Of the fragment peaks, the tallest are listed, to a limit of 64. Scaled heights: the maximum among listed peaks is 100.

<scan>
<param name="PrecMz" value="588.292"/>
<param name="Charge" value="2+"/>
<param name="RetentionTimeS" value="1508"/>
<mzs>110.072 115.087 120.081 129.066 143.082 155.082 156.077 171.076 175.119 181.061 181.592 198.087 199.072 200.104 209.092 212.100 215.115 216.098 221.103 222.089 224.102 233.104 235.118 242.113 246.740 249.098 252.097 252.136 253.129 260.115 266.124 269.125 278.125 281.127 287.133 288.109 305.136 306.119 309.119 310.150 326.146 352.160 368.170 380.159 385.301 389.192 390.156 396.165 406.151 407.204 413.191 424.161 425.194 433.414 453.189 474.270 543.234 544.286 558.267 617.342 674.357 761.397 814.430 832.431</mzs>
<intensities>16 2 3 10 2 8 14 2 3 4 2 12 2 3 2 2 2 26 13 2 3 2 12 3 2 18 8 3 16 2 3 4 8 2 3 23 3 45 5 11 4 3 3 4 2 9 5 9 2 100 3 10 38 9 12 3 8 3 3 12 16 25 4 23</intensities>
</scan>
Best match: GASQASGPLPGPH
Certainty: 99%
Not ruled out: none close
Share of listed intensity explained: 55% | Bonds covered: 10 of 12 | Taxon: Homo sapiens | Stretches of unproven order: G1-A2, P8-L9
Fragment matches:
  110.07 immonium H
  129.07 b2+
  155.08 internal GP
  156.08 y1+
  198.09 b3-H2O+
  200.10 internal QA
  216.10 b3+
  224.10 internal SGP-H2O
  235.12 y2-H2O+
  242.11 internal SGP
  252.14 internal PGP
  253.13 y2+
  269.13 internal ASQ-H2O
  287.13 internal ASQ
  310.15 y3+
  326.15 b4-H2O+
  389.19 y4-H2O+
  407.20 y4+
  617.34 y6+
  674.36 y7+
  761.40 y8+
  814.43 y9-H2O+
  832.43 y9+

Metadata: In terms of species, the sample is from Homo sapiens. How were the ions fragmented? By HCD.